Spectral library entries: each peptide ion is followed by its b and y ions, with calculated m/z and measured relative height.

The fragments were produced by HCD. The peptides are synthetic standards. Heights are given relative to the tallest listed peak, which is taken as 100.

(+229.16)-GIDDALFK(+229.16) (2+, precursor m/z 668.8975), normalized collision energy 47
287.192 -> 51 [b1]
376.276 -> 29 [y1]
400.276 -> 14 [b2]
515.303 -> 37 [b3]
523.344 -> 22 [y2]
630.330 -> 100 [b4]
636.428 -> 6 [y3]
701.367 -> 27 [b5]
707.465 -> 7 [y4]
814.451 -> 7 [b6]
822.492 -> 3 [y5]
937.519 -> 1 [y6]
961.519 -> 1 [b7]

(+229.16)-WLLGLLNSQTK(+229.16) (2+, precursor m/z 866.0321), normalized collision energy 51
376.276 -> 17 [y1]
416.250 -> 100 [b1]
477.323 -> 11 [y2]
529.334 -> 45 [b2]
605.382 -> 3 [y3]
642.418 -> 16 [b3]
692.414 -> 4 [y4]
699.439 -> 27 [b4]
806.457 -> 2 [y5]
812.523 -> 5 [b5]

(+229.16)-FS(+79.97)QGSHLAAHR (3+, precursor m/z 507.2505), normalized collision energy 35
175.119 -> 58 [y1]
312.178 -> 6 [y2]
352.701 -> 23 [y6++]
377.239 -> 5 [b1]
383.215 -> 24 [y3]
396.217 -> 8 [y7++]
424.728 -> 3 [y8++]
454.252 -> 100 [y4]
477.208 -> 11 [b6++]
533.750 -> 4 [b7++]
567.336 -> 70 [y5]
569.268 -> 3 [b8++]
704.395 -> 11 [y6]
791.427 -> 2 [y7]
848.449 -> 4 [y8]

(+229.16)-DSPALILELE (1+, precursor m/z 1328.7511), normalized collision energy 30
345.197 -> 19 [b1]
432.229 -> 20 [b2]
529.282 -> 1 [b3]
600.319 -> 24 [b4]
713.403 -> 72 [b5]
826.487 -> 100 [b6]
897.529 -> 5 [y8]
939.571 -> 58 [b7]
984.561 -> 4 [y9]
1068.614 -> 89 [b8]
1181.698 -> 56 [b9]

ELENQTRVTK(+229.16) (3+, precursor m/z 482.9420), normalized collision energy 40
243.134 -> 9 [b2]
366.750 -> 18 [y4++]
376.276 -> 100 [y1]
417.274 -> 43 [y5++]
477.323 -> 77 [y2]
481.303 -> 35 [y6++]
538.325 -> 92 [y7++]
576.392 -> 44 [y3]
602.846 -> 91 [y8++]
659.388 -> 10 [y9++]

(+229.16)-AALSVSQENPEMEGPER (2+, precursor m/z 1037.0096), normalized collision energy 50
175.119 -> 37 [y1]
301.207 -> 100 [b1]
304.162 -> 2 [y2]
372.244 -> 78 [b2]
401.214 -> 4 [y3]
458.236 -> 21 [y4]
485.328 -> 29 [b3]
572.361 -> 25 [b4]
587.278 -> 1 [y5]
671.429 -> 5 [b5]
718.319 -> 3 [y6]
758.461 -> 3 [b6]
944.414 -> 1 [y8]

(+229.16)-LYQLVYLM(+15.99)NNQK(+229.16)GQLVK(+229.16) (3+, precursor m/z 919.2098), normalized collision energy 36
343.254 -> 84 [b1]
376.276 -> 94 [y1]
475.344 -> 30 [y2]
506.318 -> 47 [b2]
565.887 -> 19 [y6++]
588.428 -> 24 [y3]
629.916 -> 17 [y7++]
634.376 -> 78 [b3]
686.937 -> 20 [y8++]
716.487 -> 9 [y4]
743.959 -> 28 [y9++]
747.460 -> 85 [b4]
773.508 -> 53 [y5]
817.477 -> 7 [y10++]
846.529 -> 100 [b5]
874.019 -> 7 [y11++]
955.550 -> 16 [y12++]
992.061 -> 5 [b12++]
1005.085 -> 8 [y13++]
1009.592 -> 59 [b6]
1020.571 -> 3 [b13++]
1061.627 -> 6 [y14++]
1084.601 -> 8 [b14++]
1122.676 -> 33 [b7]
1125.656 -> 7 [y15++]
1130.766 -> 17 [y6]
1141.143 -> 6 [b15++]
1190.677 -> 7 [b16++]
1207.188 -> 9 [y16++]
1372.868 -> 6 [y8]
1383.754 -> 2 [b9]
1486.911 -> 5 [y9]